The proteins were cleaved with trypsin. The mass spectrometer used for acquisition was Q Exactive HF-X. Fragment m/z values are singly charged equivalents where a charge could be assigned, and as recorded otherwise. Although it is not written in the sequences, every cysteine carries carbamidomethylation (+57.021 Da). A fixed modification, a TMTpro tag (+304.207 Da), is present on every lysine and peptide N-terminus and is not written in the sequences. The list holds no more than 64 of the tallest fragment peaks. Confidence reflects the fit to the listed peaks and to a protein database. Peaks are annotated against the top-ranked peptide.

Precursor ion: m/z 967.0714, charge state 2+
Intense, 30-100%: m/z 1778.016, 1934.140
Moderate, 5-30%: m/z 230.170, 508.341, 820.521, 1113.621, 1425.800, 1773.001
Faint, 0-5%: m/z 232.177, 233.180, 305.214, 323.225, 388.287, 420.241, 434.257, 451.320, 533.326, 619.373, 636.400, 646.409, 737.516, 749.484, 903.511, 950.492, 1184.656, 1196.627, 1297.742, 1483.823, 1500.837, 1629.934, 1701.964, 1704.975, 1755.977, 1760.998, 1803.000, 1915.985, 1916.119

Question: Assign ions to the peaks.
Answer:
1113.621: b4
508.341: y2
1425.800: b7
820.521: y5
737.516: b1
451.320: y1
1297.742: b6
1196.627: y8
1184.656: b5
636.400: y3
305.214: cleaved tag
749.484: y4
619.373: y3-NH3

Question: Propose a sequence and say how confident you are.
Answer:
- KTCDALQGK (prob. 99%)

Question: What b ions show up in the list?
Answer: b1, b4, b5, b6 and b7.

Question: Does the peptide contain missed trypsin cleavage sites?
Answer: n = 1; after K1.

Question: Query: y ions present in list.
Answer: y1, y2, y3, y4, y5 and y8.

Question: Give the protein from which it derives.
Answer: NAD(P) transhydrogenase, mitochondrial (LOC103052898, A0A9F2NHG5), residues 1067 to 1075.